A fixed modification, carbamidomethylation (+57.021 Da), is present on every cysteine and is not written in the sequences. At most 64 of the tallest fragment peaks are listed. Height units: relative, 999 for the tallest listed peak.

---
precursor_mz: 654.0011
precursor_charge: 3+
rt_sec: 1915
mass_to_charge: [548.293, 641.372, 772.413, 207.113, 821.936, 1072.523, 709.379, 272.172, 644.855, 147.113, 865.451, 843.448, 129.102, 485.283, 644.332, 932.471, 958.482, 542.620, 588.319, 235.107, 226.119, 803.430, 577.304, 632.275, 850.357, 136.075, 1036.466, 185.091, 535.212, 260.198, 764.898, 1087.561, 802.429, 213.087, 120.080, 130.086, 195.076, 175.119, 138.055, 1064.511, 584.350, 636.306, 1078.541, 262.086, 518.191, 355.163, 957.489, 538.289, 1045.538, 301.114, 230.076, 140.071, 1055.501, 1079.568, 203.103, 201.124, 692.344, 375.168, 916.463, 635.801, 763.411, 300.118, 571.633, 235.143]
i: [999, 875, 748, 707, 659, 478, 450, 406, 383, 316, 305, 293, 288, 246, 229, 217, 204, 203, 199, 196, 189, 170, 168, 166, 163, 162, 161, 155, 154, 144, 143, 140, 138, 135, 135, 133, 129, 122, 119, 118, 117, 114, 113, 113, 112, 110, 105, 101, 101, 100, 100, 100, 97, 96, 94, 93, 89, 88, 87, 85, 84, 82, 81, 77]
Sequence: ETSPQELTESDRDVLLK - 0.90
PTMs: none | Error: +0.9 ppm | From protein: Uncharacterized protein (LOC118308750, A0A8D3DGA4) | Residues whose order the peaks leave open: E1-T2, P4-Q5, T8-L15
Matched peaks: 129.10: y1-H2O+, 130.09: y1-NH3+, 147.11: y1+, 203.10: a2+, 213.09: b2-H2O+, 260.20: y2+, 300.12: b3-H2O+, 355.16: int PQE, 548.29: y14+++, 577.30: y15+++, 588.32: y10++, 644.86: y11++, 709.38: y12++, 764.90: y13-NH3++, 821.94: y14++, 865.45: y15++

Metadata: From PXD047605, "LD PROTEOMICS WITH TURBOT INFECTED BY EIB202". Derived from Scophthalmus maximus. Sample details: material: liver lipid droplets; time: 48 hours post-injection; treatment: PBS injection (control). Peptides were produced with trypsin as the protease. Spectra were acquired by HCD fragmentation; the instrument was Q Exactive HF.